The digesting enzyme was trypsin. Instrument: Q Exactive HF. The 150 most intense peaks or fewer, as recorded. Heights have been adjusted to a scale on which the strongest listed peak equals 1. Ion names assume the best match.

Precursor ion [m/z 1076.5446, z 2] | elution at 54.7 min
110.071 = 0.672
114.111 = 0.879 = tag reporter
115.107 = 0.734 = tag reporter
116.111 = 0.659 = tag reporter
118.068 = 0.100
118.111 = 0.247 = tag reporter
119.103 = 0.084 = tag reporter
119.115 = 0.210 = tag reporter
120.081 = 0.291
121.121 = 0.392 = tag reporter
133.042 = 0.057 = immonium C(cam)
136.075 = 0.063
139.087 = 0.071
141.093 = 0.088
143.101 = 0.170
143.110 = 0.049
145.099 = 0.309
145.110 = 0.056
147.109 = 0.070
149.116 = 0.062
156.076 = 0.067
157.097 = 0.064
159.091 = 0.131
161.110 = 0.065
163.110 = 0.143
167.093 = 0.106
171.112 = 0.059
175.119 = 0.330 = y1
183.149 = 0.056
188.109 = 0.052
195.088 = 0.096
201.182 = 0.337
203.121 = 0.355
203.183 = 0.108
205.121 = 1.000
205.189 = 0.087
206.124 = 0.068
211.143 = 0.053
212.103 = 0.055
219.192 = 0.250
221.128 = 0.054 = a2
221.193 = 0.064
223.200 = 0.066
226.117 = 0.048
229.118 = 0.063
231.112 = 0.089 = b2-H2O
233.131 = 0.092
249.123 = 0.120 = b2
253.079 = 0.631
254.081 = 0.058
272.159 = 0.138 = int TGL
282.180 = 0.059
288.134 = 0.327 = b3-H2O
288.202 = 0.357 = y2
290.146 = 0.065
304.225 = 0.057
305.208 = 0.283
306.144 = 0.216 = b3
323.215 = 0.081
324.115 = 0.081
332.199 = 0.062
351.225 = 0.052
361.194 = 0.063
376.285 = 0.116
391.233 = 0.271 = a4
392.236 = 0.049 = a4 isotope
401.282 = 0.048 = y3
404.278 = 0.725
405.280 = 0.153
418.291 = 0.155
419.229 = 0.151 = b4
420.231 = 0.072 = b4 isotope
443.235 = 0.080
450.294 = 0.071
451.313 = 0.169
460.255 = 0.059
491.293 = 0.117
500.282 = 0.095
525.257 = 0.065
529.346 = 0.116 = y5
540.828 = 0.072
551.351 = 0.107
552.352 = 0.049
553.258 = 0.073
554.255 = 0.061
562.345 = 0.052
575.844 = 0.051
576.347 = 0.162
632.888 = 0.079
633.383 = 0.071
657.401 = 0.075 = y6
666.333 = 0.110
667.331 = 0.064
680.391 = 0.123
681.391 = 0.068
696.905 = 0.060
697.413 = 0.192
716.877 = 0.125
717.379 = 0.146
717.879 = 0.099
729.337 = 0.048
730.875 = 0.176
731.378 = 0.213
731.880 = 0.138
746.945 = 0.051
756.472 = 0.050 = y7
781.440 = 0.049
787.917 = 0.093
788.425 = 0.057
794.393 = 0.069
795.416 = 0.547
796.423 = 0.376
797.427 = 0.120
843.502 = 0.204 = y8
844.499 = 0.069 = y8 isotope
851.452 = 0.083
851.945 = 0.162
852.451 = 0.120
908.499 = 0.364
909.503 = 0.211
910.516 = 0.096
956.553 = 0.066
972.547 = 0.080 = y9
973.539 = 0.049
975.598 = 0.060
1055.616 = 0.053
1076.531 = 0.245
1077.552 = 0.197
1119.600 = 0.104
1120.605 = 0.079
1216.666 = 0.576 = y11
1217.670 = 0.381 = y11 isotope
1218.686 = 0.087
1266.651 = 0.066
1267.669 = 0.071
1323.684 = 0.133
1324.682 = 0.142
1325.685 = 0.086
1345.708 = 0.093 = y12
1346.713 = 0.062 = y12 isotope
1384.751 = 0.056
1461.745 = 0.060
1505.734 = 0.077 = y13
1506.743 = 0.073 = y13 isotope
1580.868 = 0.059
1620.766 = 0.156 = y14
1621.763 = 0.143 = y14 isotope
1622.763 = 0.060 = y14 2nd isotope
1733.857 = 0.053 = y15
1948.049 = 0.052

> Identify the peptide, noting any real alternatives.
FTGLIDC[Carbamidomethyl]EPFESVQGAILR (very strong)

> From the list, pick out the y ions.
y1, y2, y3, y5, y6, y7, y8, y9, y11, y12, y13, y14 and y15.

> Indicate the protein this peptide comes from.
Laccase 2 (A0A7D6JAQ6), residues 319 to 337 (not unique: other genes encoding it, 1).

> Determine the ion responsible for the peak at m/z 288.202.
m/z 288.202 = y2; the last 2 residues (LR), charge 1+.